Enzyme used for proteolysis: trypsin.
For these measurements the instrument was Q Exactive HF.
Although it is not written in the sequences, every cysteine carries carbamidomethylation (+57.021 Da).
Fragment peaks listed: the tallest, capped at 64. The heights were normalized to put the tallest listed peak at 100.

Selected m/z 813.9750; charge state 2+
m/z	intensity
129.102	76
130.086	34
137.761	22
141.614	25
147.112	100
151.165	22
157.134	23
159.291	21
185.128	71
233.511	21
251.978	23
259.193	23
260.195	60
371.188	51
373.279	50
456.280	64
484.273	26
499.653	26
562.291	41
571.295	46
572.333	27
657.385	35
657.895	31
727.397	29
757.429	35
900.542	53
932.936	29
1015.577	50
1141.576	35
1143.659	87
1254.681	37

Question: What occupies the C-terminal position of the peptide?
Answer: K (lysine).

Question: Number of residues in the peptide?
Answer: 16 residues long.

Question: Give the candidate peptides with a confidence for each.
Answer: LAEGIKN(deam)GVGNSILIK
Confidence in the match: confident, 99%
Could also be: none

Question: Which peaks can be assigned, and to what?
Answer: 147.112 is y(1); 260.195 is y(2); 373.279 is y(3); 900.542 is y(9); 1015.577 is y(10); 1143.659 is y(11); 572.333 is y(11)^2+; 657.385 is y(13)^2+; 757.429 is y(15)^2+; 185.128 is b(2); 371.188 is b(4); 484.273 is b(5); 727.397 is b(7); 1141.576 is b(12); 571.295 is b(12)^2+; 1254.681 is b(13); 129.102 is y(1)-18; 130.086 is y(1)-17; 562.291 is b(12)-18^2+; 157.134 is a(2); 456.280 is a(5)